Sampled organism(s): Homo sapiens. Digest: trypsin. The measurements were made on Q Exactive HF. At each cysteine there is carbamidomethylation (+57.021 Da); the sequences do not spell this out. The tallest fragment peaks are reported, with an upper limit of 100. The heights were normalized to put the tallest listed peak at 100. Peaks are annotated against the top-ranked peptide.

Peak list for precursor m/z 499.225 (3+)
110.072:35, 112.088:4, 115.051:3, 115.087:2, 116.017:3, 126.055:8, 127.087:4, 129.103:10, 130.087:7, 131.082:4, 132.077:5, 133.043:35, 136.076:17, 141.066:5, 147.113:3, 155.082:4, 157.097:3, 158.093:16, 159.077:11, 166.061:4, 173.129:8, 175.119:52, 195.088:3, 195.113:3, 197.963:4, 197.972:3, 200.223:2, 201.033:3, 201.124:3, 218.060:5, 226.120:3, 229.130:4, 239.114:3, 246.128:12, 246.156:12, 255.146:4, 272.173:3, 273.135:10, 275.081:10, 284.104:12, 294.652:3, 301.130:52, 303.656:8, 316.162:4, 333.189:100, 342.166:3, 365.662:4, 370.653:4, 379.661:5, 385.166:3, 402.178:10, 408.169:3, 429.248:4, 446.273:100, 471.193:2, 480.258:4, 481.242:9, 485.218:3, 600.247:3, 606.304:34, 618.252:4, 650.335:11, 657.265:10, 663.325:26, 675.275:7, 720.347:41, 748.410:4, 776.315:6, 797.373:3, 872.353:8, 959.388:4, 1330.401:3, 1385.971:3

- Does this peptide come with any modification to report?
  The answer is no.

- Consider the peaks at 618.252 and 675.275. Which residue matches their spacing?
  For a gap of 57.023, the match is glycine (G), with residue mass 57.021.

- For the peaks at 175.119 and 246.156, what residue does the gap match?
  That is a gap of 71.037, so it matches alanine (A) (residue mass 71.037).

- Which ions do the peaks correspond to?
  imm H at 110.07; imm R-17 at 112.09; int. GG at 115.05; int. GT-28 at 131.08; imm C(cam) at 133.04; imm Y at 136.08; int. GT-18 at 141.07; y1-17 at 158.09; int. GT at 159.08; int. IS-28 at 173.13; y1 at 175.12; int. IS at 201.12; int. GC at 218.06; y2-17 at 229.13; int. HT at 239.11; y2 at 246.16; a2 at 273.14; int. GGC at 275.08; y5-18^2 at 294.65; b2 at 301.13; y5^2 at 303.66; y3-17 at 316.16; y3 at 333.19; b7-18^2 at 379.66; b3 at 402.18; b8-18^2 at 408.17; y4-17 at 429.25; y4 at 446.27; b4-18 at 485.22; b5-18 at 600.25; y5 at 606.30; b5 at 618.25; b6-18 at 657.27; y6 at 663.33; b6 at 675.28; y7 at 720.35; b7 at 776.32; b9-18 at 872.35

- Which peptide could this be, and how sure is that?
  YHTTDGTGGCISAR - high

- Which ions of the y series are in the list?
  y1, y2, y3, y4, y5, y6 and y7.

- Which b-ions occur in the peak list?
  b2, b3, b5, b6 and b7.